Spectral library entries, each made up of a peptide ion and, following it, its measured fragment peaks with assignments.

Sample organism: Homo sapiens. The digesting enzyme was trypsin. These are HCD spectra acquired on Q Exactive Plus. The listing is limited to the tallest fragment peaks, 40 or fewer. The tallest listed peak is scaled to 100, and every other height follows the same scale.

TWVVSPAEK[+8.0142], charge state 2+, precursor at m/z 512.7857
129.066	40	?
129.102	10	?
130.065	10	?
132.081	27	?
137.117	8	y1-H2O
147.077	13	?
155.128	8	y1
159.092	8	immonium W
159.113	6	?
171.077	6	?
175.072	14	?
185.129	5	?
185.165	13	?
187.087	32	?
203.103	6	?
252.180	32	?
256.130	31	int SPA
258.160	6	?
260.140	100	a2
266.159	7	y2-H2O
274.142	8	?
284.170	10	y2
288.135	74	b2
298.141	13	int PAE
354.178	32	?
385.172	9	int SPAE
387.204	8	b3
452.260	66	y4
470.217	7	?
480.240	9	?
483.218	7	?
498.224	10	?
521.282	6	y5-H2O
539.292	38	y5
567.269	12	?
638.339	41	?
639.365	9	?
737.429	80	y7
751.392	48	?
850.466	12	?
Match confidence: 90%

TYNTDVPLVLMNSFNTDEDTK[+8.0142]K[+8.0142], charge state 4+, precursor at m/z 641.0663
181.140	33	?
183.150	54	int PL-CO
185.165	34	int LV-CO
187.109	25	?
187.144	72	?
201.070	32	?
201.124	77	?
211.144	66	int PL
213.161	41	int LV
216.099	48	int NT
217.137	45	?
237.124	100	a2
265.119	27	b2
310.214	43	int VPL
324.155	26	?
331.126	34	int NTD
595.239	47	b5
601.349	26	?
636.350	30	y5
676.289	30	b6-H2O
694.308	47	b6
704.331	34	?
708.353	26	?
714.831	25	y12-NH3^2+
723.332	34	y12^2+
751.387	33	y6
779.879	34	y13^2+
817.414	53	?
821.438	25	?
852.431	30	y7
885.430	30	?
944.420	27	?
966.484	58	y8
1000.456	26	?
1003.516	44	b9
1007.525	28	?
1113.534	32	y9
1200.594	44	y10
1314.620	52	y11
1445.649	29	y12
Match confidence: 99%

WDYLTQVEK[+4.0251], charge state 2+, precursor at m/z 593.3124
129.103	7	?
130.065	47	?
132.081	20	?
133.127	9	y1-H2O
134.112	7	y1-NH3
136.076	26	immonium Y
151.138	14	y1
159.092	100	immonium W
170.060	52	?
187.144	56	int LT-CO
202.086	13	?
214.098	7	?
215.139	11	int LT
230.113	15	int TQ
248.108	6	?
249.159	6	?
262.171	11	y2-H2O
268.211	8	?
279.098	6	int DY
280.181	12	y2
285.009	6	?
285.087	43	?
298.123	7	?
302.114	30	b2
326.118	16	?
329.182	6	int TQV
355.071	14	?
379.249	17	y3
392.168	6	?
420.155	13	?
448.149	8	?
465.182	6	b3
490.281	7	y4-NH3
496.266	7	?
507.310	11	y4
608.356	39	y5
721.441	30	y6
884.503	38	y7
971.448	19	?
999.531	35	y8
Match confidence: 99%